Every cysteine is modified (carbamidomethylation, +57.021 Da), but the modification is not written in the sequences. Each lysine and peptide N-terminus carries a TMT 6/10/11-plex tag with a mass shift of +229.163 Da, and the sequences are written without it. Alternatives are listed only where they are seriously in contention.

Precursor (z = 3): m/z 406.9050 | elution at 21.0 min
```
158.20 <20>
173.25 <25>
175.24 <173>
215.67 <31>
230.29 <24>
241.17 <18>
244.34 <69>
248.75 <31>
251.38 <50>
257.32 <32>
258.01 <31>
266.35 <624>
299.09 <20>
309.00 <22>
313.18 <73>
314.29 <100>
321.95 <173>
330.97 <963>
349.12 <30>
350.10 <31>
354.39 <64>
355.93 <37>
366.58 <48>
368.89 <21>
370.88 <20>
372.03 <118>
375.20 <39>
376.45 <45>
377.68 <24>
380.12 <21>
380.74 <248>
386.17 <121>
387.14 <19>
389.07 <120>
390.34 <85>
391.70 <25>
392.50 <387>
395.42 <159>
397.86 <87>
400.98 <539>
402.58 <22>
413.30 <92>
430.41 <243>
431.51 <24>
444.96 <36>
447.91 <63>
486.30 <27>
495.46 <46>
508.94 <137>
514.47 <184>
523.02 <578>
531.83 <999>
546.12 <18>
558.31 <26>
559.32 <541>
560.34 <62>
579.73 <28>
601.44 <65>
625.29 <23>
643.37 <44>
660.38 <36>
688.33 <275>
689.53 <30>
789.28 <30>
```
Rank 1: TVEETVRR
Confidence: near certain, 99%
Formula: C48[13C]4H92N15[15N]O17
Theoretical neutral mass: 1217.6931 Da
Error: +0.1 ppm
Cleavages seen: 3 of 7
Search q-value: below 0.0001
Protein match: Threonine--tRNA ligase 1, cytoplasmic (Tars1, Q9D0R2)
Residues: 699-706
Observed mass: 1217.693 Da
Residues whose order the peaks leave open: T1-E3, T5-R7
Peak labels: [(175.24, "y1"), (266.35, "y4^2"), (660.38, "y5"), (330.97, "y5^2"), (559.32, "b3"), (688.33, "b4"), (523.02, "b7^2"), (314.29, "y2-NH3"), (321.95, "y5-H2O^2"), (386.17, "b5-H2O^2 or y6-H2O^2"), (395.42, "y6^2 or b5^2"), (413.30, "y3-NH3 or b2-NH3"), (430.41, "y3 or b2"), (400.98, "precursor-H2O^3"), (560.34, "b3 iso1"), (689.53, "b4 iso1")]

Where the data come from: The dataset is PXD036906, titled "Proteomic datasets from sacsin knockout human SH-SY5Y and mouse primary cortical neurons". The sample was obtained from Mus musculus. Cleaved with trypsin. Fragmented using CID. Fragment tolerance: 0.5 m/z.